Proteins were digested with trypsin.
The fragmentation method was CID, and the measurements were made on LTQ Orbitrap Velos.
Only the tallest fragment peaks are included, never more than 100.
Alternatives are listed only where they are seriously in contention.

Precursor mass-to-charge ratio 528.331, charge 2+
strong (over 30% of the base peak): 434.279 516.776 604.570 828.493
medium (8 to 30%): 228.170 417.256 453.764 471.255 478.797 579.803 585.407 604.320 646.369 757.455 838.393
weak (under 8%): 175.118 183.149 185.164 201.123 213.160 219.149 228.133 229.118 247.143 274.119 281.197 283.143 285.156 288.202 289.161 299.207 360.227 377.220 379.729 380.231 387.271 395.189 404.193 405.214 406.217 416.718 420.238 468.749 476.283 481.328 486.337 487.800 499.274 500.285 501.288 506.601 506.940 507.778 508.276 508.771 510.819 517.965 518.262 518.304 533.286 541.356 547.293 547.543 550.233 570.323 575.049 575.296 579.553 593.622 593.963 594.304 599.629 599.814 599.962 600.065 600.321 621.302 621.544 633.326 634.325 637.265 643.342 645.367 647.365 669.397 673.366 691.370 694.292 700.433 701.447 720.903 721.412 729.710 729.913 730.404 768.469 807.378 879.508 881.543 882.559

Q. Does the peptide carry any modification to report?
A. None to report.

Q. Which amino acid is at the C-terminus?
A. Arginine, R.

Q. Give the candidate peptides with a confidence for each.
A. VKAGDVVVIR (prob. 99%)

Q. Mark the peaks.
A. 175.118 [y1] | 288.202 [y2] | 387.271 [y3] | 486.337 [y4] | 585.407 [y5] | 700.433 [y6] | 757.455 [y7] | 828.493 [y8] | 478.797 [y9^2] | 228.170 [b2] | 299.207 [b3] | 471.255 [b5] | 570.323 [b6] | 669.397 [b7] | 881.543 [b9] | 281.197 [b3-H2O]

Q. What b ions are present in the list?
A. b2, b3, b5, b6, b7 and b9.